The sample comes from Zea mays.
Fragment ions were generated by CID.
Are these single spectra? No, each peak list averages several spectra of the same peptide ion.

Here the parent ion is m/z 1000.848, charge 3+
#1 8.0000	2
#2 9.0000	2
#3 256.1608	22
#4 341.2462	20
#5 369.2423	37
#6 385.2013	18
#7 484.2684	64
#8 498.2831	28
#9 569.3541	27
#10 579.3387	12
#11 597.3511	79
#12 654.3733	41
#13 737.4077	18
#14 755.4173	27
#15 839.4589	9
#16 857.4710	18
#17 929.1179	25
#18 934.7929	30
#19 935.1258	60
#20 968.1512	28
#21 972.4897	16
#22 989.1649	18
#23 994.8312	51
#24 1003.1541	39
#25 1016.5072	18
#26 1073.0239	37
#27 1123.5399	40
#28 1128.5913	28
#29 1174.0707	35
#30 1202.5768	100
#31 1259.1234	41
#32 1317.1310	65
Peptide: VVGIDLGTTN[+0.9840]SAVAAMEGGKPTIVTNAEGAR
Chance of being right: 65%
Runners-up: VVGIDLGTTNSAVAAMEGGKPTIVTN[+0.9840]AEGAR (prob. 25%)
Assigned peaks (best match): b3 = 256.16 | a4 = 341.25 | b4 = 369.24 | internal VGID = 385.20 | b5 = 484.27 | a6 = 569.35 | b6-H2O = 579.34 | b6 = 597.35 | b7 = 654.37 | b8-H2O = 737.41 | b8 = 755.42 | y29 3+ = 934.79 | y29 3+ 13C = 935.13 | parent-H2O 3+ = 994.83 | y22 2+ = 1073.02 | y23 2+ = 1123.54 | y11 = 1128.59 | y24 2+ = 1174.07 | y25 2+ = 1202.58 | y26 2+ = 1259.12